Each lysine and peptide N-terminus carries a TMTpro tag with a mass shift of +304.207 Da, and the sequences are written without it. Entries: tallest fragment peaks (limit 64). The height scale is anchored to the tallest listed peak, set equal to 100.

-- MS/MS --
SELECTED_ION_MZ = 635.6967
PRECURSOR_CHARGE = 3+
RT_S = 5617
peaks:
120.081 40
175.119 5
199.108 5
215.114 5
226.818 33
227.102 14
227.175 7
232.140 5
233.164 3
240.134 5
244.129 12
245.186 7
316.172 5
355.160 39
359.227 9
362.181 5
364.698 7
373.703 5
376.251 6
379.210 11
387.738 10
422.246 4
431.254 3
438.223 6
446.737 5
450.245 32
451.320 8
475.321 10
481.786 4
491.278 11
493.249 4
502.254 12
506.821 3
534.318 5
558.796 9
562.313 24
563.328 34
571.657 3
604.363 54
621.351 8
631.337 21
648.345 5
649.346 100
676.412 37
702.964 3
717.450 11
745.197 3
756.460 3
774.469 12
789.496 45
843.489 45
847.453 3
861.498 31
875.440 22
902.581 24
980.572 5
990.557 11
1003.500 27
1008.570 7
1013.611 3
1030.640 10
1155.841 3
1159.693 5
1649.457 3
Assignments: 120.08 -> imm. F | 175.12 -> y1 | 199.11 -> internal PE-CO | 215.11 -> y2-NH3 | 227.10 -> internal PE | 227.18 -> internal IL | 232.14 -> y2 | 355.16 -> internal PEQ | 362.18 -> y3-NH3 | 379.21 -> y3 | 450.25 -> y4 | 491.28 -> b2 | 534.32 -> a3 | 562.31 -> b3 | 563.33 -> y5 | 621.35 -> a4 | 631.34 -> b4-H2O | 649.35 -> b4 | 676.41 -> y6 | 789.50 -> y7 | 847.45 -> a6 | 875.44 -> b6 | 902.58 -> y8 | 1003.50 -> b7 | 1013.61 -> y9-NH3 | 1030.64 -> y9
Sequence: GEASPEQILLLAFGR, probability 99%
Elemental formula: C80[13C]7H142N20[15N]2O25
Error: -0.5 ppm
Explained intensity: 59%
Cleavages seen: 12 of 14

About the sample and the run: The peptides result from digestion with trypsin. Run on Orbitrap Fusion Lumos.